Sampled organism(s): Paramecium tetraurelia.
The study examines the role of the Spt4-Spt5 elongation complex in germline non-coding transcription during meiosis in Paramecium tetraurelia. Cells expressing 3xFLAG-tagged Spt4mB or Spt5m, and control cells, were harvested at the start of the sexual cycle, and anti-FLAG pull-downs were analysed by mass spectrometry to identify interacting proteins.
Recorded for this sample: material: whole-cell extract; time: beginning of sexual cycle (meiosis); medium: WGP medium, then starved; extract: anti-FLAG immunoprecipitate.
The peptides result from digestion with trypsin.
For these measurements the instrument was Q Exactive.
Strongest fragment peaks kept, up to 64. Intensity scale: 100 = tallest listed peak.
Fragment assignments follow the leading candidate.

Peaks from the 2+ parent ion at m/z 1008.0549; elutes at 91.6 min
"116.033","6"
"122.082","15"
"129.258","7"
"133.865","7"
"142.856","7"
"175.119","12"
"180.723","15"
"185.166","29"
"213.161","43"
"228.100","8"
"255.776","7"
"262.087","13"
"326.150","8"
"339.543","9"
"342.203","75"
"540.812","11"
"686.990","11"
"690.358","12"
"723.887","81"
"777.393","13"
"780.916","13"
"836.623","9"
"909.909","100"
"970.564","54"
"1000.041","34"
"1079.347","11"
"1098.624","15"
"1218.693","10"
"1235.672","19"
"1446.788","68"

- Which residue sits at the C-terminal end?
  R, arginine.

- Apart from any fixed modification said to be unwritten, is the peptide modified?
  Modifications to report: none.

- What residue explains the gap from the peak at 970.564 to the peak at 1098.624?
  They sit 128.060 apart, and that matches glutamine (Q) (residue mass 128.059).

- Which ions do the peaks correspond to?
  m/z 175.119: y1
m/z 970.564: y8
m/z 1098.624: y9
m/z 1235.672: y10
m/z 1446.788: y12
m/z 723.887: y12 2+
m/z 780.916: y13 2+
m/z 213.161: b2
m/z 342.203: b3
m/z 540.812: y9-H2O 2+
m/z 185.166: a2

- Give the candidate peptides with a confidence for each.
  IVEINPNHQAIQELLQR (confidence 0.99)